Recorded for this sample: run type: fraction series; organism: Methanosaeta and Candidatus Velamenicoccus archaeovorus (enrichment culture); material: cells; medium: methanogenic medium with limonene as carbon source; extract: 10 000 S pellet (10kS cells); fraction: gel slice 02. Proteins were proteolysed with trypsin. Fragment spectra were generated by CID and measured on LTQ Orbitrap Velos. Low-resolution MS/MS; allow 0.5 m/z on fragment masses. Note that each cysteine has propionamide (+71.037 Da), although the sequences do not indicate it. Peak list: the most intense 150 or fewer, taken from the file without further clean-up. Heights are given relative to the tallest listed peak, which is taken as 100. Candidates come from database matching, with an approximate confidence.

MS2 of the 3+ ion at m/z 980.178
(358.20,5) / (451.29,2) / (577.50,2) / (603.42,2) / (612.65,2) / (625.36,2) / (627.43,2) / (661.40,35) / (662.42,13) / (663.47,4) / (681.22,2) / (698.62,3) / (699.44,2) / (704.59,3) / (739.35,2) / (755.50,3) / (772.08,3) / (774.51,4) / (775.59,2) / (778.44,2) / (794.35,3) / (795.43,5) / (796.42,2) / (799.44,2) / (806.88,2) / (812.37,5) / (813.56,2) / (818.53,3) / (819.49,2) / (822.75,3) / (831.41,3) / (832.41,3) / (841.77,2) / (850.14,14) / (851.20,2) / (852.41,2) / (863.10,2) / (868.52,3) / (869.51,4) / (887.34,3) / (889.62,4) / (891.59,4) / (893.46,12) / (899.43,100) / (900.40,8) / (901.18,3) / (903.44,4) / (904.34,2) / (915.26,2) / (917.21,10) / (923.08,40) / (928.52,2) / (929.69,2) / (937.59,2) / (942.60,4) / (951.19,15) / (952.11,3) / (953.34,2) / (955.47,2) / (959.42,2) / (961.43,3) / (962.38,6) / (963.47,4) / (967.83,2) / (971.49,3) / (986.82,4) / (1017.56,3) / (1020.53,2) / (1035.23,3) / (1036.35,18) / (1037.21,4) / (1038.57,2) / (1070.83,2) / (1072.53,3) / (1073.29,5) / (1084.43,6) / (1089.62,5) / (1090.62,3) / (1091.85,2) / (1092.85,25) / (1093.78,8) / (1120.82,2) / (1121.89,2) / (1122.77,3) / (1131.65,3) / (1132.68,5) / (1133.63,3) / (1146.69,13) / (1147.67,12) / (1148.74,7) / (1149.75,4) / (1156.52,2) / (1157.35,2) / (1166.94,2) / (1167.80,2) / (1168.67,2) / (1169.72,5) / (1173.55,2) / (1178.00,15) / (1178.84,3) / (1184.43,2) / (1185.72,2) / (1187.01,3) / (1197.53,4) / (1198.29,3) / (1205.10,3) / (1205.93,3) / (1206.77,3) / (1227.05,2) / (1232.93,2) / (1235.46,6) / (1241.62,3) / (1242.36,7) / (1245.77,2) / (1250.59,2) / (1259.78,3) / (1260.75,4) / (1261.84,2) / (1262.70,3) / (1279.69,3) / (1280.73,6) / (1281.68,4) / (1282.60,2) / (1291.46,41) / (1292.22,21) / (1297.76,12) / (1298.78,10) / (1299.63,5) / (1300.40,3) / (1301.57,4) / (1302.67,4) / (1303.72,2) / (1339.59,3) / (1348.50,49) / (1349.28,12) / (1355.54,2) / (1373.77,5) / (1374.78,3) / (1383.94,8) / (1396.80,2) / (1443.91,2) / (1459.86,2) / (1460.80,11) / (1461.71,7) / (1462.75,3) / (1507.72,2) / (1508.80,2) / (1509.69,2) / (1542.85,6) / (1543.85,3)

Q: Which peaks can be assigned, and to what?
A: y3 at 358.20, y6 at 627.43, b8 at 755.50, y16++ at 850.14, b9 at 868.52, y26+++ at 899.43, y27-H2O+++ or y27-NH3+++ at 917.21, y27+++ at 923.08, y18++ at 951.19, y10 at 971.49, y20++ at 1036.35, b11 at 1038.57, y21++ at 1092.85, y23++ at 1178.00, b26++ at 1291.46, y26++ or b27++ at 1348.50, y15 at 1542.85, y15 13C at 1543.85

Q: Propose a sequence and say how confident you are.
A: TAAPEDGIIVATTRPETMLGDTAVAVNPK (very strong)

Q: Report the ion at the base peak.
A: m/z 899.43 = y26+++; the last 26 residues (PEDGIIVATTRPETMLGDTAVAVNPK), charge 3+.